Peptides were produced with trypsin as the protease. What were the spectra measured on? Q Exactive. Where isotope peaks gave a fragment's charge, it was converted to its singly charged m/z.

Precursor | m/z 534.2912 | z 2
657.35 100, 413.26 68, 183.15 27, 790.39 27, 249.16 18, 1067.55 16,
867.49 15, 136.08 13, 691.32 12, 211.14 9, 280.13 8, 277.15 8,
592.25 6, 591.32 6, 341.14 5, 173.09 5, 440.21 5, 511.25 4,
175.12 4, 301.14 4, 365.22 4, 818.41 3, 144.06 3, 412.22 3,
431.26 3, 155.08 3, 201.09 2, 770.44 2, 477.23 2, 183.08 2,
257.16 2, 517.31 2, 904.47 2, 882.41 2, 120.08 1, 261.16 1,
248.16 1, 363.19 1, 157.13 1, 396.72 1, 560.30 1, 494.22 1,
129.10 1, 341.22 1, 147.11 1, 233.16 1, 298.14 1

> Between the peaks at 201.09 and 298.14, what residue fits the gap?
Observed difference: 97.05. Matching residue: proline (P). Residue mass: 97.05.

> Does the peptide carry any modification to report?
No modification to report.

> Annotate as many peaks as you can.
mz,ion
129.10,y_1-H2O+
147.11,y_1+
173.09,a_2+
183.08,b_2-H2O+
201.09,b_2+
280.13,b_3-H2O+
298.14,b_3+
341.14,int(PEN)
431.26,y_4+
440.21,int(PENV)
511.25,int(PENVA)
560.30,y_5+
657.35,y_6+
770.44,y_7+
867.49,y_8+

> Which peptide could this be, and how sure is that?
EAPIPENVAK
Estimated probability: 99%